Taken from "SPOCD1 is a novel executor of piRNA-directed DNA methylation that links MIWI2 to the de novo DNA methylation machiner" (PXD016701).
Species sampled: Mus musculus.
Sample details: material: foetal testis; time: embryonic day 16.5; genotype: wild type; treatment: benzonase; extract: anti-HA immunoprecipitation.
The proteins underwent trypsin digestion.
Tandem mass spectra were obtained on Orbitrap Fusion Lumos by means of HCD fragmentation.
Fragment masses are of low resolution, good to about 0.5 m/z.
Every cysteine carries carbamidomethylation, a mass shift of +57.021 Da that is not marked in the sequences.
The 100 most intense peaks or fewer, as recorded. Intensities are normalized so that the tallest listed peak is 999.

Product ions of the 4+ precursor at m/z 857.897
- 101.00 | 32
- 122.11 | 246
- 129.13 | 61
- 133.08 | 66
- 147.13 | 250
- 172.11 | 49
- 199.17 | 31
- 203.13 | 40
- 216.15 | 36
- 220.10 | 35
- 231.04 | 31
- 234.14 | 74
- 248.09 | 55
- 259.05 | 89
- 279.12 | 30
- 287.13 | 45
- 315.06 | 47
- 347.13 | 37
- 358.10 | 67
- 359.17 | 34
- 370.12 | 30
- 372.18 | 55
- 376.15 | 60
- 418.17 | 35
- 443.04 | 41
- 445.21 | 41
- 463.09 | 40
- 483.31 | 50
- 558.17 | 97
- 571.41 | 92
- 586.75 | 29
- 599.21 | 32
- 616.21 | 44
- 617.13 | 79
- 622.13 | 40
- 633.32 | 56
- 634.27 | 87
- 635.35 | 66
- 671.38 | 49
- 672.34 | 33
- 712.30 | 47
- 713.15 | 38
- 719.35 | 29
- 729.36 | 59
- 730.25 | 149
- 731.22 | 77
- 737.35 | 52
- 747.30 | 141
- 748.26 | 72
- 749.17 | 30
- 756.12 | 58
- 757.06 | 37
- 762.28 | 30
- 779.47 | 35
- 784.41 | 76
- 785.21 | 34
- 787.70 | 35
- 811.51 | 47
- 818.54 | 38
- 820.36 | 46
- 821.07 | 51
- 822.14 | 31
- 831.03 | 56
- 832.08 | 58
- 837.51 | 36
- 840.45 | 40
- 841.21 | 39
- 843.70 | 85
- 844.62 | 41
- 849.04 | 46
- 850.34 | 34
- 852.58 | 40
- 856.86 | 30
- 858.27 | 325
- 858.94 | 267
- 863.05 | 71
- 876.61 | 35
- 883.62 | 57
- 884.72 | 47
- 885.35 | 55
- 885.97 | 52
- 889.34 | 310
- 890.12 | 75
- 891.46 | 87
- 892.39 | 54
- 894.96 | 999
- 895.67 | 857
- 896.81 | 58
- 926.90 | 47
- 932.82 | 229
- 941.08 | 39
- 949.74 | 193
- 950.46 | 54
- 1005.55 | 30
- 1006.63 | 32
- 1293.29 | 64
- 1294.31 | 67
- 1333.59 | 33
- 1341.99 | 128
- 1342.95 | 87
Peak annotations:
129.13,y1-H2O
133.08,a1
147.13,y1
216.15,y2-H2O
220.10,a2
234.14,y2
248.09,b2
358.10,b3-H2O
376.15,b3
445.21,b4-H2O
463.09,b4
571.41,y10++
633.32,y6
634.27,b6
730.25,b7-NH3
731.22,b7-NH3 iso1
747.30,b7
748.26,b7 iso1
843.70,y21+++
891.46,y8
892.39,y8 iso1
894.96,y23+++
895.67,b16++
932.82,b24+++ or y24+++
949.74,y16++
1293.29,y22++
1341.99,y23++
What it could be:
  CSQSGNLPGCQDNLEEELQKHIEESQALSK (firm)
Modifications: only the fixed ones
Theoretical neutral mass: 3427.5620 Da
Cleavages seen: 14 of 29
Protein match: Alpha-fetoprotein (Afp, P02772)
Protein positions: 380-409
Taxon: Mus musculus
Precursor neutral mass: 3427.559 Da
Residues the ladder does not order: C1-S2, G5-N6, C10-L14, E17-K20, H21-I22, S25-L28